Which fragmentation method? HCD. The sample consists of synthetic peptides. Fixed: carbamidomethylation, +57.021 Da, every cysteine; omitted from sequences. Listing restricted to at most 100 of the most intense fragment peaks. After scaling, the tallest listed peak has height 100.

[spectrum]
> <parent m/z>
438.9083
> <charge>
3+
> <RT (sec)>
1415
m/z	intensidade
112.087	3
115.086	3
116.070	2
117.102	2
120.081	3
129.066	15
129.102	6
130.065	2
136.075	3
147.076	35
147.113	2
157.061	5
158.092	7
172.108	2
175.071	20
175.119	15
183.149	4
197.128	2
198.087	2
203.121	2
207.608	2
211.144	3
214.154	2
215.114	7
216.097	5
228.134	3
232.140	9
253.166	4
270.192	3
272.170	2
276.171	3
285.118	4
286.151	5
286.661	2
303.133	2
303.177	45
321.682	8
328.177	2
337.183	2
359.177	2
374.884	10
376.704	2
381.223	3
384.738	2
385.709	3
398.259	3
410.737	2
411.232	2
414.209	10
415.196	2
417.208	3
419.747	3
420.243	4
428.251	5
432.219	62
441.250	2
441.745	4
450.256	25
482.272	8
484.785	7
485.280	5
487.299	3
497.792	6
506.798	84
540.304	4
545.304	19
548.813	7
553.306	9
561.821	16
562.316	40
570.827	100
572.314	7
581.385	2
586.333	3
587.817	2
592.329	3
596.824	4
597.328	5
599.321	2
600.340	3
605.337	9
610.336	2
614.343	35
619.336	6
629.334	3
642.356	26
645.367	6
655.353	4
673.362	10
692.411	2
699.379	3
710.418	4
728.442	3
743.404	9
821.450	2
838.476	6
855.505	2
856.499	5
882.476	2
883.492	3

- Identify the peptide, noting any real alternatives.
  SSQLRTPLEAGR
Match probability: 99%

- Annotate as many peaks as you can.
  {"imm R-NH3": 112.09, "int AG": 129.07, "a2": 147.08, "b2-H2O": 157.06, "y1-NH3": 158.09, "b2": 175.07, "y1": 175.12, "int PL-CO": 183.15, "int SQ-H2O": 198.09, "y4-H2O^2": 207.61, "int PL": 211.14, "y2-NH3": 215.11, "int SQ": 216.10, "y2": 232.14, "int LR": 270.19, "b3-H2O": 285.12, "y3-NH3": 286.15, "b5^2": 286.66, "b3": 303.13, "y3": 303.18, "y6^2": 321.68, "b6-H2O^2": 328.18, "b6^2": 337.18, "b7-H2O^2": 376.70, "b7^2": 385.71, "y4-H2O": 414.21, "y4-NH3": 415.20, "y4": 432.22, "y8-H2O^2": 441.25, "y8-NH3^2": 441.75, "y8^2": 450.26, "int SQLR": 485.28, "y9-H2O^2": 497.79, "y9^2": 506.80, "y5": 545.30, "y10-H2O^2": 561.82, "y10-NH3^2": 562.32, "y10^2": 570.83, "b5": 572.31, "y11-H2O^2": 605.34, "y11^2": 614.34, "y6": 642.36, "a6": 645.37, "b6-H2O": 655.35, "b6": 673.36, "y7": 743.40, "a8": 855.51, "y8-NH3": 882.48, "b8": 883.49}

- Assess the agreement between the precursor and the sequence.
  The theoretical m/z is 438.9090, which gives an error of -1.6 ppm.

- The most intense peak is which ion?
  Ion y10^2 is the peak at m/z 570.827: the last 10 residues (QLRTPLEAGR), charge 2+.